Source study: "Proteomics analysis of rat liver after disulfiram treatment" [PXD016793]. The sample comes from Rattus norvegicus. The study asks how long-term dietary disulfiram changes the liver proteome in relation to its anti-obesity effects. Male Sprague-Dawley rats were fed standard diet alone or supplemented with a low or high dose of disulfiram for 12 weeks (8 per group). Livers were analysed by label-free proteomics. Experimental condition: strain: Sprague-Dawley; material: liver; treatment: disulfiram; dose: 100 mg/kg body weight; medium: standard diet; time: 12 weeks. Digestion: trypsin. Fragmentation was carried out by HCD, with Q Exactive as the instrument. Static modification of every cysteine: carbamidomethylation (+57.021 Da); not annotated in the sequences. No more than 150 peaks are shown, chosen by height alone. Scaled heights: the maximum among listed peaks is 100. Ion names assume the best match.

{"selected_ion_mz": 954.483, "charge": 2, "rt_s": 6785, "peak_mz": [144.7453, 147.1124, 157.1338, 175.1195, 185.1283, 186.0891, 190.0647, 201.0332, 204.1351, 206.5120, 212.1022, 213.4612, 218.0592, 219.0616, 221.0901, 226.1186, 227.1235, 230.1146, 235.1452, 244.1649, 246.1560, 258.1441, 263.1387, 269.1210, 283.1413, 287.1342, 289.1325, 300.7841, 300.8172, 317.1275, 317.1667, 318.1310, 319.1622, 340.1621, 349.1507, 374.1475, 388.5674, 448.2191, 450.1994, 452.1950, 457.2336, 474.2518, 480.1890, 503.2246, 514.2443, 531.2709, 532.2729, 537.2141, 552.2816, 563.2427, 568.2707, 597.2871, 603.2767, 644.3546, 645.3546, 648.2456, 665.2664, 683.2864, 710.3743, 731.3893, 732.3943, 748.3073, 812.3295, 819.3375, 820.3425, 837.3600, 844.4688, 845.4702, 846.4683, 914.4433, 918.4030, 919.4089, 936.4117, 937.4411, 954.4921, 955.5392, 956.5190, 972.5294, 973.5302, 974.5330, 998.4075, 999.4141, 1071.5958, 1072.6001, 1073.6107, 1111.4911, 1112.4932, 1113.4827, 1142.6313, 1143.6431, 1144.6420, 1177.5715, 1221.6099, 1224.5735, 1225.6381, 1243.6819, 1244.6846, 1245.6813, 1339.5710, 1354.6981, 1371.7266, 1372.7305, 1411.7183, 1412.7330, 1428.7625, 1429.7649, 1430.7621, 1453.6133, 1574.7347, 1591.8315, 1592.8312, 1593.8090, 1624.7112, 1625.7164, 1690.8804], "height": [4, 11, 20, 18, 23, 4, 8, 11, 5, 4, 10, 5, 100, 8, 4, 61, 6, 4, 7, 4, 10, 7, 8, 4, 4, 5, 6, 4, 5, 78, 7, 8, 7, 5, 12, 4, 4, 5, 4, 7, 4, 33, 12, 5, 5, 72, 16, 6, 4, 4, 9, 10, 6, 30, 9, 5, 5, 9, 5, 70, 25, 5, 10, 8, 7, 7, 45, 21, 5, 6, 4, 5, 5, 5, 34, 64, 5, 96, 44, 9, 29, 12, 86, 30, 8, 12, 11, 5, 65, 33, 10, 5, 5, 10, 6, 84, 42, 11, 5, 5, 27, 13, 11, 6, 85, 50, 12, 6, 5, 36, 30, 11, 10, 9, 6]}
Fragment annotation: y1 (175.12) | y2 (246.16) | y4 (474.25) | y5 (531.27) | y6 (644.35) | y7 (731.39) | y8 (844.47) | y9 (972.53) | y10 (1071.60) | y11 (1142.63) | y12 (1243.68) | y13 (1371.73) | y14 (1428.76) | y15 (1591.83) | y16 (1690.88) | b2 (218.06) | b3 (317.13) | b4 (480.19) | b5 (537.21) | b6 (665.27) | b8 (837.36) | b9 (936.41) | b11 (1177.57) | y5-NH3 (514.24) | y13-NH3 (1354.70) | y14-NH3 (1411.72) | b6-NH3 (648.25) | b7-H2O (748.31) | b8-H2O (819.34) | b9-H2O (918.40) | b9-NH3 (919.41) | a2 (190.06) | a3 (289.13) | a4 (452.20) | internal-GQ (186.09) | internal-QT-H2O (212.10) | internal-YG (221.09) | internal-QT (230.11) | internal-VY-CO (235.15) | internal-SLG (258.14) | internal-VY (263.14) | internal-GQT (287.13) | internal-YGQ (349.15) | internal-VYGQ (448.22) | internal-YGQT (450.20) | b2 13C (219.06) | b3 13C (318.13) | y5 13C (532.27) | y6 13C (645.35) | y7 13C (732.39) | b8-H2O 13C (820.34) | y8 13C (845.47) | y8 13C2 (846.47) | y9 13C (973.53) | y9 13C2 (974.53) | y10 13C (1072.60) | y10 13C2 (1073.61) | y11 13C (1143.64) | y11 13C2 (1144.64) | y12 13C (1244.68) | y12 13C2 (1245.68) | y13 13C (1372.73) | y14-NH3 13C (1412.73) | y14 13C (1429.76) | y14 13C2 (1430.76) | y15 13C (1592.83)
Best candidate: GCVYGQTAVQLSLGPMAR
Estimated confidence: 0.90
Mods: only the fixed ones | Formula: C81H134N24O25S2 | Theoretical neutral mass: 1906.9393 Da | Matched intensity: 75% | Bond coverage: 15 of 17 | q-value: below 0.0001 | Organism: Rattus norvegicus | Neutral mass: 1906.951 Da | Stretches of unproven order: G1-C2, P15-M16